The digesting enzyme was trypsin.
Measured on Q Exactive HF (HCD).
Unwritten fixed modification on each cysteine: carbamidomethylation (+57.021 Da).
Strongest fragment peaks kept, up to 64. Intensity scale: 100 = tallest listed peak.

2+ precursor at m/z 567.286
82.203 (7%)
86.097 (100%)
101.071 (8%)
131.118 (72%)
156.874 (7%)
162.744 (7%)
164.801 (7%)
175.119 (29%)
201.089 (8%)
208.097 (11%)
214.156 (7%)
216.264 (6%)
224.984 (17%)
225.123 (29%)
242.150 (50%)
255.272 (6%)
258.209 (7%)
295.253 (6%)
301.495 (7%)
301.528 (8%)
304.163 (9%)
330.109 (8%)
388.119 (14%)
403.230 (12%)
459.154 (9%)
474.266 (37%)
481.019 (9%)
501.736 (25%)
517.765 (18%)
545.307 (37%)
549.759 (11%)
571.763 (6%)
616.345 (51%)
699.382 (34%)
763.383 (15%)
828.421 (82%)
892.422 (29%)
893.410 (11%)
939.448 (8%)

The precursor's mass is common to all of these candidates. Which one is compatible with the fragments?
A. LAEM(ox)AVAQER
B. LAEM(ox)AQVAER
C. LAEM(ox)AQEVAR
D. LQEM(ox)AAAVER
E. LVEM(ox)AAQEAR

D, LQEM(ox)AAAVER.

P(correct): 99%
Ions assigned:
* 86.097 = immonium L/I
* 101.071 = immonium Q
* 175.119 = y(1)
* 214.156 = a(2)
* 225.123 = b(2)-17
* 242.150 = b(2)
* 304.163 = y(2)
* 403.230 = y(3)
* 474.266 = y(4)
* 501.736 = y(9)-18^2
* 545.307 = y(5)
* 616.345 = y(6)
* 699.382 = y(7)-64
* 763.383 = y(7)
* 828.421 = y(8)-64
* 892.422 = y(8)